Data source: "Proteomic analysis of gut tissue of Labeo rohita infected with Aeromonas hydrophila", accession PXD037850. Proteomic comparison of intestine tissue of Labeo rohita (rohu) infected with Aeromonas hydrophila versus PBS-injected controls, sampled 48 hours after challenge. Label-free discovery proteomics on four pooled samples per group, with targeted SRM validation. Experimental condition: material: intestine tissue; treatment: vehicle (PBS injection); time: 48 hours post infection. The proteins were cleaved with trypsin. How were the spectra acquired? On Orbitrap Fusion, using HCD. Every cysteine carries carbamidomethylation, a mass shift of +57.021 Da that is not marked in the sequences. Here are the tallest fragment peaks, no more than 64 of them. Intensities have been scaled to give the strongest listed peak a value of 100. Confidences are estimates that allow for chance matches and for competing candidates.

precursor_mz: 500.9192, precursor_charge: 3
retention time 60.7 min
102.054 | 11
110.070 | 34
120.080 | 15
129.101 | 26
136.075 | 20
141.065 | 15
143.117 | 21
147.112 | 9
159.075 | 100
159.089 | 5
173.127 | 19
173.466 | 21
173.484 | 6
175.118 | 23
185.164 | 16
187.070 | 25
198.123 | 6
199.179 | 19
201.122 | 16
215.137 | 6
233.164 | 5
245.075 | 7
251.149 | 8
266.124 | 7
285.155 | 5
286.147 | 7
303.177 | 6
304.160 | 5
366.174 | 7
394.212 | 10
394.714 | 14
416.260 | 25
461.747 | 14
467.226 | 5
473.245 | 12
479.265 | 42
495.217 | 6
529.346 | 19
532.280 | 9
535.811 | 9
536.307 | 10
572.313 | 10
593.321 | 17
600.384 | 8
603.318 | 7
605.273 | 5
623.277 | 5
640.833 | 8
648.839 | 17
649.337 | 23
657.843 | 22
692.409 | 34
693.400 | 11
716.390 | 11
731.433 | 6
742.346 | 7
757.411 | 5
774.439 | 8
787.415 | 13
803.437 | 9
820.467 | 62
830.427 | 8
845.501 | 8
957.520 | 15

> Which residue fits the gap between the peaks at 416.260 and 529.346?
Gap 113.086: leucine or isoleucine (L/I), residue mass 113.084.

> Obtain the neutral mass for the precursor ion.
1499.736 Da; that is (m/z − 1.00728) times 3.

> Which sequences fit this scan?
DAEDIHQYLLQR
Estimated probability: 99%

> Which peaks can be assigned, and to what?
175.118 -> y1+, 303.177 -> y2+, 416.260 -> y3+, 529.346 -> y4+, 692.409 -> y5+, 820.467 -> y6+, 957.520 -> y7+, 479.265 -> y7++, 535.811 -> y8++, 593.321 -> y9++, 657.843 -> y10++, 187.070 -> b2+, 286.147 -> y2-NH3+, 803.437 -> y6-NH3+, 648.839 -> y10-H2O++, 649.337 -> y10-NH3++, 159.075 -> a2+, 245.075 -> int ED, 251.149 -> int IH, 266.124 -> int HQ, 366.174 -> int DIH, 495.217 -> int EDIH, 102.054 -> imm(E), 110.070 -> imm(H), 136.075 -> imm(Y), 536.307 -> y8++ isotope

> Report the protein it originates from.
Puromycin-sensitive aminopeptidase (H4Q32_023700, A0ABQ8M953), residues 867 to 878; the same sequence is also encoded elsewhere (other genes: 1).